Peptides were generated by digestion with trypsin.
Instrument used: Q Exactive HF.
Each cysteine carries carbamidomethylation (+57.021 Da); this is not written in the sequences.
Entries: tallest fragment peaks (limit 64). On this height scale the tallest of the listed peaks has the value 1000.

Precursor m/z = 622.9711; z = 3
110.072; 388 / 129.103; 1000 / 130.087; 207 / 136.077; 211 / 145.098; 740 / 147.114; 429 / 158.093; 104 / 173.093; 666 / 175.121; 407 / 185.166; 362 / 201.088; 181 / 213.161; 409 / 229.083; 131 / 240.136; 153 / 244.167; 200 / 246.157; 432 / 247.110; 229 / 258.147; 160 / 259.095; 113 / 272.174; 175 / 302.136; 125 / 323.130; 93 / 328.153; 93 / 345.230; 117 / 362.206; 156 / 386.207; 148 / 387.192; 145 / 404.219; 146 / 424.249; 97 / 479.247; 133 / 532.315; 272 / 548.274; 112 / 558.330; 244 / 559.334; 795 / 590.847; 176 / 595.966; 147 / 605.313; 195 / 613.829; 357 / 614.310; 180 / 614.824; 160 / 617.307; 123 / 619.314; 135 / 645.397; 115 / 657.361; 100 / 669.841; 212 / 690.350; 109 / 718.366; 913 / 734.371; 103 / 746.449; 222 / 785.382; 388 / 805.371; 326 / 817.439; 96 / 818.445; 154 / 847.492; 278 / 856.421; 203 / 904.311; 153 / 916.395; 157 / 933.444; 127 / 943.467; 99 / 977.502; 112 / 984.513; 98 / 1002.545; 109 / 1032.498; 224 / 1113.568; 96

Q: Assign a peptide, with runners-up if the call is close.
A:
1) QYDM[Oxidation]HTEVTTLKQEK (confidence 99%)

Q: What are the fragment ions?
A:
imm. H: 110.072
y1-18: 129.103
y1-17: 130.087
imm. Y: 136.077
y1: 147.114
y2-18: 258.147
y3-18: 386.207
y3-17: 387.192
y3: 404.219
y7^2: 424.249
y4: 532.315
parent-17^3: 617.307
y5: 645.397
y11^2: 657.361
y6: 746.449
y7: 847.492
b7-17: 904.311

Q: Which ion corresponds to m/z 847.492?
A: The signal at m/z 847.492 is annotated y7: the last 7 residues (TTLKQEK), charge 1+.

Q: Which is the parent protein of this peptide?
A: Isoform 3 of Dystonin (DST, Q03001-3), residues 2022 to 2036.

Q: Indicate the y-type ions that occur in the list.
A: y1, y3, y4, y5, y6, y7 and y11.

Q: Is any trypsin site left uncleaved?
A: 1 altogether: after K12.